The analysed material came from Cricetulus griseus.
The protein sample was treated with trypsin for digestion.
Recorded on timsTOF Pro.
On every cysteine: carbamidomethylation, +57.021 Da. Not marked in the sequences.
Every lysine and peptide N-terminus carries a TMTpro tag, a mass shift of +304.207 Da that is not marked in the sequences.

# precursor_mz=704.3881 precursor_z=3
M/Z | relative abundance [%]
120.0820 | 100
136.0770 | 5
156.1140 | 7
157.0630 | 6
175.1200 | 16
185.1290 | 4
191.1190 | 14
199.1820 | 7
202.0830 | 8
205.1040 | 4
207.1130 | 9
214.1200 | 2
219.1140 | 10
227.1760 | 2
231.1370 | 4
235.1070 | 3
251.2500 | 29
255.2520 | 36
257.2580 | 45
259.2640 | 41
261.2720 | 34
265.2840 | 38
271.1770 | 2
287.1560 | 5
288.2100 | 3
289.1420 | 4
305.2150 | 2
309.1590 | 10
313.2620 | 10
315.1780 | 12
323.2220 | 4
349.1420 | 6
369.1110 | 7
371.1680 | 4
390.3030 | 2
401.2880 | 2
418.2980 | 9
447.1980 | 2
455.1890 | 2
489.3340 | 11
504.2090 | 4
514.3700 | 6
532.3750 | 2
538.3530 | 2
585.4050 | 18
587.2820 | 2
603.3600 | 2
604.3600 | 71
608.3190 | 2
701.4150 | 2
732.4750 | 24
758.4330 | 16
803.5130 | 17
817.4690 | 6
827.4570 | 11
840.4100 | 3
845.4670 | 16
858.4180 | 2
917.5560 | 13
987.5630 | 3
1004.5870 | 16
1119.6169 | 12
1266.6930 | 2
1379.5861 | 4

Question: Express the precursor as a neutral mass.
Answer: 2110.142 Da, from (m/z − 1.00728) × 3.

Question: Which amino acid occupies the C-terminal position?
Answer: The residue is arginine (R).

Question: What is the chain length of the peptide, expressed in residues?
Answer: Residues: 17.

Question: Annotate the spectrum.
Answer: 175.1200 y1 | 401.2880 y3 | 514.3700 y4 | 585.4050 y5 | 732.4750 y6 | 803.5130 y7 | 917.5560 y8 | 1004.5870 y9 | 1119.6169 y10 | 1266.6930 y11 | 418.2980 b1 | 489.3340 b2 | 604.3600 b3 | 701.4150 b4 | 758.4330 b5 | 845.4670 b6 | 271.1770 y2-NH3 | 987.5630 y9-NH3 | 827.4570 b6-H2O | 390.3030 a1 | 817.4690 a6 | 185.1290 internal AL | 191.1190 internal AF-CO | 199.1820 internal LL-CO | 202.0830 internal SN | 207.1130 internal SF-CO | 219.1140 internal AF | 227.1760 internal LL | 235.1070 internal SF | 504.2090 internal PGSFD | 120.0820 imm. F | 305.2150 cleaved tag

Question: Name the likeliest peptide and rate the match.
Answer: LADPGSFDSNAFALLLR 99%

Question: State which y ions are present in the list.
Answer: y1, y3, y4, y5, y6, y7, y8, y9, y10 and y11.

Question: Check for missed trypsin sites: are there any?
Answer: No, none.

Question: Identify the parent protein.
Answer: COMM domain-containing protein 3 (LOC100754672, A0A3L7I2B0), residues 14 to 30.

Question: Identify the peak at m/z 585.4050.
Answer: The peak at m/z 585.4050 belongs to y5, i.e. the last 5 residues (ALLLR), charge 1+.